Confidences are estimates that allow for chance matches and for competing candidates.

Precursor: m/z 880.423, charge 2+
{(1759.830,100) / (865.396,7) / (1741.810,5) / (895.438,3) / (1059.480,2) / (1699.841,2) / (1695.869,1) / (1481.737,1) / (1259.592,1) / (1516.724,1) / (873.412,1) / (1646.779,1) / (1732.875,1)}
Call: WGGSLSLGHPFGATGC[Carbamidomethyl]R (90%)
Chemical formula: C77H114N24O22S; Monoisotopic mass: 1758.8260 Da; Share of listed intensity explained: 90%; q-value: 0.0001; Measured neutral mass: 1758.831 Da; Peptide ends: one end was not made by the enzyme; Stretches of unproven order: W1-G2, G3-L5, S6-L7, G8-H9, P10-R17
Fragment assignments:
1759.830,p
865.396,y8
895.438,b9
1059.480,y10
1259.592,y12
1516.724,y15

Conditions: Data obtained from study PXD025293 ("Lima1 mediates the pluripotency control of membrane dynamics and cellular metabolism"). The sample was sourced from Mus musculus. Recorded for this sample: treatment: proximity-dependent biotinylation of Lima1 interactors; extract: anti-biotin antibody enrichment of biotinylated peptides. The enzyme used for digestion was trypsin. Source instrument: timsTOF Pro. Multiply charged fragments may be listed at their singly charged m/z, since the data were charge-deconvoluted.